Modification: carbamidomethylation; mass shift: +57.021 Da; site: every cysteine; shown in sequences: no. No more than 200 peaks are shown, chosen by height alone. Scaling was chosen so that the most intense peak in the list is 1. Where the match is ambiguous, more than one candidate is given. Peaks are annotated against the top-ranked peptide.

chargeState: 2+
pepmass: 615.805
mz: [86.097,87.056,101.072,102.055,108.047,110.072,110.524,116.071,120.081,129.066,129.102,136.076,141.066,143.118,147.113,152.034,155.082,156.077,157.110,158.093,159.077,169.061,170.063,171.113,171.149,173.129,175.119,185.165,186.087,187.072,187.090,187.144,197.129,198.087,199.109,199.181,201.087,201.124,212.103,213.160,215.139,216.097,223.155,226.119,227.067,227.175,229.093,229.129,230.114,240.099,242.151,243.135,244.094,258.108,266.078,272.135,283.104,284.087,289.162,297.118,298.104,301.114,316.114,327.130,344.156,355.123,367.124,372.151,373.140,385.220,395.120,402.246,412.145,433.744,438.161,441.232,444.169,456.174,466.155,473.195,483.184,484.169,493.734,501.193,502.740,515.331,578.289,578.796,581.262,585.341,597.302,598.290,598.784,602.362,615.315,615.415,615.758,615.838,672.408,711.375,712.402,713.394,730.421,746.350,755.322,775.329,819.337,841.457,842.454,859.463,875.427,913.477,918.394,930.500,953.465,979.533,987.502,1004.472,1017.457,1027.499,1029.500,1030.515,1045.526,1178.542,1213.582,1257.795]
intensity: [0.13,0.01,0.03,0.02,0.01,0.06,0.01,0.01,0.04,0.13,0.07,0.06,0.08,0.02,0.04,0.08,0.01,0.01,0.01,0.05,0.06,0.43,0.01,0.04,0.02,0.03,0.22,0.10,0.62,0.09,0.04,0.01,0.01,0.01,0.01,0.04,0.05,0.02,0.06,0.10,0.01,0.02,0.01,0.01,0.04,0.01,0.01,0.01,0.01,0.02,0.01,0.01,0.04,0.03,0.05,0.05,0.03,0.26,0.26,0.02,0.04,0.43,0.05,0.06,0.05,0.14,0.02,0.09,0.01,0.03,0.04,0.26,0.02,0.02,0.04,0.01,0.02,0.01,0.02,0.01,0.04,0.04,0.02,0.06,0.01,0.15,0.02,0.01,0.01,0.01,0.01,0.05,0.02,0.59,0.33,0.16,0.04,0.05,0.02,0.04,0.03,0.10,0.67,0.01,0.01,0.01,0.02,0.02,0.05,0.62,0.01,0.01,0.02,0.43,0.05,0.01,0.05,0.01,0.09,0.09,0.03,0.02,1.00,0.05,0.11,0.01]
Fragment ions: 86.097 (immonium L/I), 87.056 (immonium N), 101.072 (immonium Q), 102.055 (immonium E), 157.110 (y1-H2O), 158.093 (a2), 159.077 (int. DA-CO), 169.061 (b2-NH3), 170.063 (b2-NH3 isotope), 173.129 (int. SL-CO), 175.119 (y1), 186.087 (b2), 187.072 (int. DA), 187.090 (b2 isotope), 198.087 (int. QS-H2O), 199.181 (int. LL-CO), 201.087 (int. AE), 201.124 (int. SL), 216.097 (int. QS), 227.175 (int. LL), 230.114 (int. EQ-CO), 240.099 (int. EQ-H2O), 244.094 (int. QD), 258.108 (int. EQ), 272.135 (y2-NH3), 283.104 (b3-H2O), 284.087 (b3-NH3), 289.162 (y2), 298.104 (int. DAE-H2O), 301.114 (b3), 316.114 (int. DAE), 344.156 (a4), 355.123 (b4-NH3), 372.151 (b4), 385.220 (y3-NH3), 402.246 (y3), 444.169 (int. QDAE), 473.195 (a5), 483.184 (b5-H2O), 484.169 (b5-NH3), 501.193 (b5), 515.331 (y4), 578.289 (y10-H2O++), 578.796 (y10-H2O++ isotope), 585.341 (y5-NH3), 602.362 (y5), 713.394 (y6-NH3), 730.421 (y6), 841.457 (y7-H2O), 859.463 (y7), 913.477 (y8-NH3), 930.500 (y8), 1045.526 (y9)
Best hit: GQDAEQSLLNR (99%)
Chemical formula: C49H83N17O20; Calculated monoisotopic mass: 1229.6000 Da; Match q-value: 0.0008; Precursor neutral mass: 1229.595 Da; Residues whose order the peaks leave open: G1-Q2

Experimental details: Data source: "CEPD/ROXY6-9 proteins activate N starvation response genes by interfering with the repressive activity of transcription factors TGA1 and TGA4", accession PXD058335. Derived from Arabidopsis thaliana. Experimental condition: strain: Col-0; material: root; treatment: biotin 150 µM, 1 h; extract: streptavidin pull-down of biotinylated proteins. For digestion, trypsin was used. Which instrument? Q Exactive HF. Where isotope peaks gave a fragment's charge, it was converted to its singly charged m/z.